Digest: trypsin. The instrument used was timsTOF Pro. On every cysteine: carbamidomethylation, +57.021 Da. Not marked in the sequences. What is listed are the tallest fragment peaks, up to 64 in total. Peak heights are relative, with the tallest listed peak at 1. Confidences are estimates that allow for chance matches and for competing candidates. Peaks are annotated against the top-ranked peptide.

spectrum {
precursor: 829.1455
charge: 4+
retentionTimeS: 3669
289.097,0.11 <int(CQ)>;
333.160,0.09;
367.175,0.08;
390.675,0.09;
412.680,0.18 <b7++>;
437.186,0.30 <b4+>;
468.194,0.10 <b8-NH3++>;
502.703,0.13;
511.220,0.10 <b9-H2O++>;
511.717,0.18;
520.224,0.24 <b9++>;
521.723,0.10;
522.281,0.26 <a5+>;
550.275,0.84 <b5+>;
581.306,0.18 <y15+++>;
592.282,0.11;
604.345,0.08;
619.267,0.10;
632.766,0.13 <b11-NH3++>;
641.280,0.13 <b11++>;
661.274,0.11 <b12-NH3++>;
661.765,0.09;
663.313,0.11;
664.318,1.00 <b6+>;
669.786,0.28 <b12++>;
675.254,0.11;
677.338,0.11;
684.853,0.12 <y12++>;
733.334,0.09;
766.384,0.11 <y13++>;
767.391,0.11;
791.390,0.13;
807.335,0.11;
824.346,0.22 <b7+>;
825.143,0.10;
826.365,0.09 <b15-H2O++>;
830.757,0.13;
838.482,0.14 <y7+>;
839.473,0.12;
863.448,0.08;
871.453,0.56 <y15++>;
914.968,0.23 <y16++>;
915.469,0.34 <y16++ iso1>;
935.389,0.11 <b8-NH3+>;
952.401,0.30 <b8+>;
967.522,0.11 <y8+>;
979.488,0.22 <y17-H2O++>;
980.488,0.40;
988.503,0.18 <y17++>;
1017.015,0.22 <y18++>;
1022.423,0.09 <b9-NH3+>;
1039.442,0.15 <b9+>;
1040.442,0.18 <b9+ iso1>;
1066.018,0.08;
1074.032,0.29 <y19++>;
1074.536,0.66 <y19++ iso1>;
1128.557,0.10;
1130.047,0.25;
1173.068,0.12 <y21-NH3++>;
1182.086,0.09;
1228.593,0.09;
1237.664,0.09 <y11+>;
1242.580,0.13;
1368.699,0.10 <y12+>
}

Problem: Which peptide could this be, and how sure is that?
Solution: HNANINCQSQNGFSPLYMAAQENHIEVVK
Est. probability: 0.99

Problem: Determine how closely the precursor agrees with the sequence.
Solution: The m/z should be 829.1424 in theory, so the error is +3.8 ppm.